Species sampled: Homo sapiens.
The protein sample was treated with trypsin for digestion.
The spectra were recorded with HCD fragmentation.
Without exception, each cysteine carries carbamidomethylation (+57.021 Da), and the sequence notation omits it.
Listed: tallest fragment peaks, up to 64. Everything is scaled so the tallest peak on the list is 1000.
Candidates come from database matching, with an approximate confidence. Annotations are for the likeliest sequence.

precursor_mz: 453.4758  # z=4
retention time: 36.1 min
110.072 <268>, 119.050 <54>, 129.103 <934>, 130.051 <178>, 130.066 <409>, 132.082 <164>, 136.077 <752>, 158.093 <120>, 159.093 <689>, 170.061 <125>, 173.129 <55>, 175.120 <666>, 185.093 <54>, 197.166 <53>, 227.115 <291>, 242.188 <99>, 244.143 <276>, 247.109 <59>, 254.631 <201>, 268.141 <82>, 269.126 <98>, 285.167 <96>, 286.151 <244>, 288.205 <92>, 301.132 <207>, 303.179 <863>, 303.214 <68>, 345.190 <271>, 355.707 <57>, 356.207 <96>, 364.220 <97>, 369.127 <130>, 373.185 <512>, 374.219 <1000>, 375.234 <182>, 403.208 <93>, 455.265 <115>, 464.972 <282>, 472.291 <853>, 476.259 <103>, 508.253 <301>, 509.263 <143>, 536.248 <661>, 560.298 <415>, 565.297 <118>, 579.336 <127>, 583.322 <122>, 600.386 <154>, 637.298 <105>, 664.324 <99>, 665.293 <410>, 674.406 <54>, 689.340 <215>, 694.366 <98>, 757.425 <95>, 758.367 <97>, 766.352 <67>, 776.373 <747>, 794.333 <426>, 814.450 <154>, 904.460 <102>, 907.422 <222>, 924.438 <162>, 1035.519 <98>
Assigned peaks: 136.077 Y immonium, 158.093 y1-17, 159.093 W immonium, 175.120 y1, 227.115 b2-17, 242.188 LK internal, 244.143 b2, 285.167 y2-18, 286.151 y2-17, 303.179 y2, 345.190 a3, 356.207 y3-18, 373.185 b3, 374.219 y3, 508.253 a4, 509.263 b8-18^2+, 536.248 b4, 560.298 y4, 637.298 a5, 665.293 b5, 689.340 y5, 758.367 y6-18, 776.373 y6, 794.333 b6, 904.460 y7, 907.422 b7, 1035.519 b8
Peptide matches:
1. SREYEQ(deam)LKSEWAQR - 0.99
PTMs: deamidation on Q6 | Formula: C78H119N23O27 | Explained intensity: 61% | Cleavages seen: 12 of 13 | Protein match: TBC1 domain family member 25 (TBC1D25, Q3MII6) | Residues: 262-275 | Residues whose order the peaks leave open: S1-R2